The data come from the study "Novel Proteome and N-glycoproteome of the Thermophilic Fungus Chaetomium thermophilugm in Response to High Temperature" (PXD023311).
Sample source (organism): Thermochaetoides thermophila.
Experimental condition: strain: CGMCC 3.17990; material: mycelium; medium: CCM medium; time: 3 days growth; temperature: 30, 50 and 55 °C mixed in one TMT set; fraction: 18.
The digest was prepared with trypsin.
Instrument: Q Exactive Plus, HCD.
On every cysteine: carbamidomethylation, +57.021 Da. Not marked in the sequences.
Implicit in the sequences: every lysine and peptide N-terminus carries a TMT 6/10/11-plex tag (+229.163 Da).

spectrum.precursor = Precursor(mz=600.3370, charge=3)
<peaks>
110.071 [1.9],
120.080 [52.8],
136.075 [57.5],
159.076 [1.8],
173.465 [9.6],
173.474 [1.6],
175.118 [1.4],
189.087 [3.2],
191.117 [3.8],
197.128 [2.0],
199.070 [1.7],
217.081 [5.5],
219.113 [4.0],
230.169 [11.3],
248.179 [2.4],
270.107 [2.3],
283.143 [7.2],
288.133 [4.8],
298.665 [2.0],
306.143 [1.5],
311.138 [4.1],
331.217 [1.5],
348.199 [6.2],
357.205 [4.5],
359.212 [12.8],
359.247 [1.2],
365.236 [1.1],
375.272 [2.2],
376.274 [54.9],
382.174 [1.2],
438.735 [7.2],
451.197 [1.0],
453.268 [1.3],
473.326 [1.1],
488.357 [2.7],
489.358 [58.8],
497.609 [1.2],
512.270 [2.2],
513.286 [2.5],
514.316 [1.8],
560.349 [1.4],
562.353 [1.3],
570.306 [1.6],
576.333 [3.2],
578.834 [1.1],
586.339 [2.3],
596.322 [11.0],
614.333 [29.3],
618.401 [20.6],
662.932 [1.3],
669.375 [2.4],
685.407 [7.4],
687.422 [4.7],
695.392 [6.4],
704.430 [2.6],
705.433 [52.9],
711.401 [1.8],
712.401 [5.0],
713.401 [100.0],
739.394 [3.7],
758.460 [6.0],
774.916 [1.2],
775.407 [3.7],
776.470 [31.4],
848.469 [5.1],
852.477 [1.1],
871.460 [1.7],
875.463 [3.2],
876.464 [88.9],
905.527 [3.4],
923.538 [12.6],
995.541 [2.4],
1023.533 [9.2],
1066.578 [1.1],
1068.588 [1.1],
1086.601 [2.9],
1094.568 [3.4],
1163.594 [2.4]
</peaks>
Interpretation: EPGTVYFASELK
Probability: 99%
PTMs: only the fixed ones; Precursor mass error: -1.5 ppm; Cleavages seen: 10 of 11; Source protein: asparagine synthase (glutamine-hydrolyzing) (CTHT_0063130, G0SEB2); Position in protein: 144-155
Fragment annotation: 120.080 [imm. F], 136.075 [imm. Y], 159.076 [GT internal], 189.087 [SE-CO internal], 191.117 [FA-CO internal], 199.070 [SE-H2O internal], 217.081 [SE internal], 219.113 [FA internal], 230.169 [whole tag], 283.143 [YF-CO internal], 288.133 [FAS-H2O internal], 306.143 [FAS internal], 311.138 [YF internal], 331.217 [a1+], 359.212 [b1+], 359.247 [y1-NH3+], 376.274 [y1+], 382.174 [YFA internal], 453.268 [y6-H2O++], 489.358 [y2+], 513.286 [b3+], 586.339 [a4+], 596.322 [b4-H2O+], 614.333 [b4+], 618.401 [y3+], 685.407 [a5+], 687.422 [y4-H2O+], 695.392 [b5-H2O+], 705.433 [y4+], 713.401 [b5+], 758.460 [y5-H2O+], 776.470 [y5+], 848.469 [a6+], 876.464 [b6+], 905.527 [y6-H2O+], 923.538 [y6+], 995.541 [a7+], 1023.533 [b7+], 1066.578 [a8+], 1068.588 [y7-H2O+], 1086.601 [y7+], 1094.568 [b8+], 1163.594 [b9-H2O+]